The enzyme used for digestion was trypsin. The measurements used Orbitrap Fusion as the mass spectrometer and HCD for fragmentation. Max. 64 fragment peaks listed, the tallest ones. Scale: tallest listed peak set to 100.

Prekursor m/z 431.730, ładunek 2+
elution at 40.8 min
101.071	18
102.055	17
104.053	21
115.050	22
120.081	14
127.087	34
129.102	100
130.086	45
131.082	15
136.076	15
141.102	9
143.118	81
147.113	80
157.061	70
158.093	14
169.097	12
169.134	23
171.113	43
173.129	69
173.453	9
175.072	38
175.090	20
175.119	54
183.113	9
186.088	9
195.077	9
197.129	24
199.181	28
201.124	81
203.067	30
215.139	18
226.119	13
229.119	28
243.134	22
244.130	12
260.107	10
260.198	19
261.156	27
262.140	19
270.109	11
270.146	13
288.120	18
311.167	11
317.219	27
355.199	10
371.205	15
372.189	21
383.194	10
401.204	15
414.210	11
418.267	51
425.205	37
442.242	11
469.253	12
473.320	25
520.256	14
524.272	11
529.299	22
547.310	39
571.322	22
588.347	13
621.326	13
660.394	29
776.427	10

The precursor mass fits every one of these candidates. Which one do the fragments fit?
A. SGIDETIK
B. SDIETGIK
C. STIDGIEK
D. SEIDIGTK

SDIETGIK, labeled B. Counting the matched b and y ions gives 2 for A, 7 for B, 1 for C and 2 for D.

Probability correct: 0.99
Fragment matches: 102.06 = Imm-E | 129.10 = y_1-H2O | 130.09 = y_1-NH3 | 147.11 = y_1 | 175.07 = a_2 | 201.12 = y_4-NH3 2+ | 203.07 = b_2 | 260.20 = y_2 | 270.11 = ETG-H2O internal | 288.12 = ETG internal | 317.22 = y_3 | 401.20 = IETG internal | 418.27 = y_4 | 529.30 = y_5-H2O | 547.31 = y_5 | 660.39 = y_6